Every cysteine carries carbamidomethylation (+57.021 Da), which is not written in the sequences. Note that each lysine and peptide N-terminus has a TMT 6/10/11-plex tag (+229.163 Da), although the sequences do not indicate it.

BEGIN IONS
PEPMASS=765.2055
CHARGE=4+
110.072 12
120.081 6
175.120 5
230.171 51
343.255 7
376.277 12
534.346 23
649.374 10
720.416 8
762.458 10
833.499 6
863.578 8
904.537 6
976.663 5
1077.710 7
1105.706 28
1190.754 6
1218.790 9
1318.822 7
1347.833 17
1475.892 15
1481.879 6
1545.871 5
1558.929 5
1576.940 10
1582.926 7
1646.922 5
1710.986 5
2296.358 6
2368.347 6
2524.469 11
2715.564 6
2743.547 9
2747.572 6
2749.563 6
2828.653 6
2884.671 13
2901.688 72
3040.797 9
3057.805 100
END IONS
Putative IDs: {"LYKLELEQTYQAKLDSAK": "very strong, 99%"}
Modified residues: only the fixed ones
Chemical formula: C129[13C]16H237N27[15N]4O39
Theoretical neutral mass: 3056.7933 Da
Intensity explained: 67%
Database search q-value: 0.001
Protein's organism: Homo sapiens
Observed mass: 3056.793 Da
Fragment annotation:
376.277,y1
534.346,y3
649.374,y4
762.458,y5
1190.754,y7
1318.822,y8
1481.879,y9
1582.926,y10
1710.986,y11
2715.564,y17
343.255,b1
863.578,b3
976.663,b4
1105.706,b5
1218.790,b6
1347.833,b7
1475.892,b8
1576.940,b9
2296.358,b13
2524.469,b15
1558.929,b9-18
1077.710,a5
3057.805,precursor
230.171,tag ion

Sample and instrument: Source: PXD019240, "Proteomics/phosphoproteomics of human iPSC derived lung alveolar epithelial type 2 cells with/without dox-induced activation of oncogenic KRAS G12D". Sample origin: Homo sapiens. Sample conditions: strain: iPSC line with NKX2-1 GFP and SFTPC tdTomato reporters; material: iPSC-derived alveolar epithelial type 2 cells; genotype: doxycycline-inducible KRAS G12D in AAVS1; extract: whole proteome; tmt mix: doxycycline vs vehicle. The protein sample was treated with trypsin for digestion. Acquired on Q Exactive HF-X. Processing: isotope clusters collapsed and converted to charge 1; other peaks left as measured.